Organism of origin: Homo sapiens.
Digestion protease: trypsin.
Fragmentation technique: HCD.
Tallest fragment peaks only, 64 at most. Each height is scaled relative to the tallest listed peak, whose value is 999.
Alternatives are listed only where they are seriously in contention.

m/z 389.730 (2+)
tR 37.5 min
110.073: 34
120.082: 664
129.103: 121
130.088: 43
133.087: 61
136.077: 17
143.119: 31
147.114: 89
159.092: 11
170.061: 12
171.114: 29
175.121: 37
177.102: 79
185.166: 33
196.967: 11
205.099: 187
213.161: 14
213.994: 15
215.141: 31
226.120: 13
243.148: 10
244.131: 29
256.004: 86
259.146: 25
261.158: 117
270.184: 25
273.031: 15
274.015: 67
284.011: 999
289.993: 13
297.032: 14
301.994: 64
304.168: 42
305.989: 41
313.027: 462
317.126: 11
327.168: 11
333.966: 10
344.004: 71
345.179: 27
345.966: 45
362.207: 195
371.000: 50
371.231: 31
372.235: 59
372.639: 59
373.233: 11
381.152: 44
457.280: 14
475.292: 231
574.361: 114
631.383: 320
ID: FGVITNK
Probability correct: 0.99
Molecular formula: C36H59N9O10
Monoisotopic mass: 777.4385 Da
Bond coverage: 6 of 6
Protein: Thioredoxin domain-containing protein 11 (TXNDC11, Q6PKC3)
Location: 299-305
Taxon: Homo sapiens
Residues the ladder does not order: none
Assignments: 120.082 F immonium, 129.103 y(1)-H2O+, 130.088 y(1)-NH3+, 147.114 y(1)+, 177.102 a(2)+, 185.166 internal VI-CO, 205.099 b(2)+, 213.161 internal VI, 215.141 internal IT, 243.148 y(2)-H2O+, 244.131 y(2)-NH3+, 261.158 y(2)+, 270.184 internal GVI, 304.168 b(3)+, 345.179 y(3)-NH3+, 362.207 y(3)+, 371.231 internal GVIT, 457.280 y(4)-H2O+, 475.292 y(4)+, 574.361 y(5)+, 631.383 y(6)+